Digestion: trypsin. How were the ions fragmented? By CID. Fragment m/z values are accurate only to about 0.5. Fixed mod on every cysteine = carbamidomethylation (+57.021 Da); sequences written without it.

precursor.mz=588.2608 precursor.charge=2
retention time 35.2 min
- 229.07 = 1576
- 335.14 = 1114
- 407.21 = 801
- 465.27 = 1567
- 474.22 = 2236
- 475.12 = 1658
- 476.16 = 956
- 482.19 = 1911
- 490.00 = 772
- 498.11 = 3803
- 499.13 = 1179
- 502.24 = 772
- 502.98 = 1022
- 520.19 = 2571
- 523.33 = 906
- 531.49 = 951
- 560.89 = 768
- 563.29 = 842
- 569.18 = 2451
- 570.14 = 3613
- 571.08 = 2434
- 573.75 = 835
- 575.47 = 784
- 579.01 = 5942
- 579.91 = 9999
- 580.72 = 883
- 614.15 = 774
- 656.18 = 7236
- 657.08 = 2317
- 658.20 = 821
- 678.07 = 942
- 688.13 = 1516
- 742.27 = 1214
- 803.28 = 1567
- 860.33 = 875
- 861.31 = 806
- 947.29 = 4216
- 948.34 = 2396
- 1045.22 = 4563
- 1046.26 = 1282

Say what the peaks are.
| m/z | ion |
|---|---|
| 229.07 | b2 |
| 335.14 | y2 |
| 465.27 | y8-H2O²⁺ |
| 474.22 | y8²⁺ |
| 498.11 | y3 |
| 499.13 | y3 13C |
| 502.24 | b5-H2O |
| 520.19 | b5 |
| 569.18 | y4 |
| 579.01 | parent-H2O²⁺ |
| 656.18 | y5 |
| 657.08 | y5 13C |
| 803.28 | y6 |
| 860.33 | y7 |
| 947.29 | y8 |
| 948.34 | y8 13C |

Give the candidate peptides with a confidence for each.
1. IDSGFSAYCR - near certain, 99%